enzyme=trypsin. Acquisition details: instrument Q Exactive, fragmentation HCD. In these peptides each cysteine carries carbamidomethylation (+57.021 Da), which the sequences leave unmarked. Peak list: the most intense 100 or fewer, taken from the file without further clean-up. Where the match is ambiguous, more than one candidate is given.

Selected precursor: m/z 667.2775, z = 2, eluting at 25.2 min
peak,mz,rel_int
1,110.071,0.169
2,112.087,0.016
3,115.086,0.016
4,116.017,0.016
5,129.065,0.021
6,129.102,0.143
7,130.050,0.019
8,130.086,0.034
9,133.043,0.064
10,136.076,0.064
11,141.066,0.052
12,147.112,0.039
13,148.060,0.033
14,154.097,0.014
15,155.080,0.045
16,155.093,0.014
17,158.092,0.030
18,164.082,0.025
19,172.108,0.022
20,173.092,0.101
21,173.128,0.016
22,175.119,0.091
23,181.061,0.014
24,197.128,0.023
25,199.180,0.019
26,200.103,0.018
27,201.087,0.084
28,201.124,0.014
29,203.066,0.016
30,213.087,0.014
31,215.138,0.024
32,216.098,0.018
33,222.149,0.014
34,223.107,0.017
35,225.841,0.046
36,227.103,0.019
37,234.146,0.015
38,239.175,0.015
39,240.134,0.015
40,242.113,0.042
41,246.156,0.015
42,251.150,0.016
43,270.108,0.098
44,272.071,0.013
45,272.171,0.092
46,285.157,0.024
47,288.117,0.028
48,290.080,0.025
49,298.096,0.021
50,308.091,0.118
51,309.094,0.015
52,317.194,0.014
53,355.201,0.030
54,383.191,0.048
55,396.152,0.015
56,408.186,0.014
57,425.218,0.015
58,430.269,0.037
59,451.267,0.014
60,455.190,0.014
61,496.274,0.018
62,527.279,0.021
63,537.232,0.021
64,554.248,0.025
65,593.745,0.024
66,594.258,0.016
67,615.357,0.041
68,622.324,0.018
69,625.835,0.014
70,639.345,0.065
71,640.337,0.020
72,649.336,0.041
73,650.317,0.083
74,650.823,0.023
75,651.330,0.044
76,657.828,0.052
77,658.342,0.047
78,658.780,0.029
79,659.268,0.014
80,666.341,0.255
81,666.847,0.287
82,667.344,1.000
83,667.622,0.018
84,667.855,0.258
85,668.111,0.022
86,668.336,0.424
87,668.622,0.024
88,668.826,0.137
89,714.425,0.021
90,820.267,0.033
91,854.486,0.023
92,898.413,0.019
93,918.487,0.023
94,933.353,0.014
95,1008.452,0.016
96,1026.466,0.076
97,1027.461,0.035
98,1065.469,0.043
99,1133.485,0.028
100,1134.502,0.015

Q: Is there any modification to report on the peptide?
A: No modifications to list.

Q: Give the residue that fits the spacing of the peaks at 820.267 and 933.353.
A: It works out to 113.086, which fits leucine or isoleucine (L/I) (residue mass 113.084).

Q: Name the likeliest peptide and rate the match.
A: AESLIHCSQCE
Assignment confidence: confident

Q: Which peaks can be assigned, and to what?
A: imm(H) 110.071; y1-H2O+ 130.050; imm(C(cam)) 133.043; y1+ 148.060; a2+ 173.092; b2+ 201.087; b3-H2O+ 270.108; b3+ 288.117; y2-H2O+ 290.080; y2+ 308.091; y2+ M+1 309.094; b4-H2O+ 383.191; int. SLIH 451.267; b5-H2O+ 496.274; b10++ 593.745; y6+ 820.267; b8+ 898.413; y7+ 933.353; b9-H2O+ 1008.452; b9+ 1026.466; b9+ M+1 1027.461

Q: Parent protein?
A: PHD finger protein 10 (PHF10, Q8WUB8), residues 395 to 405.

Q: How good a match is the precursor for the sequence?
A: That is an error of -2.5 ppm, since the calculated m/z is 667.2792.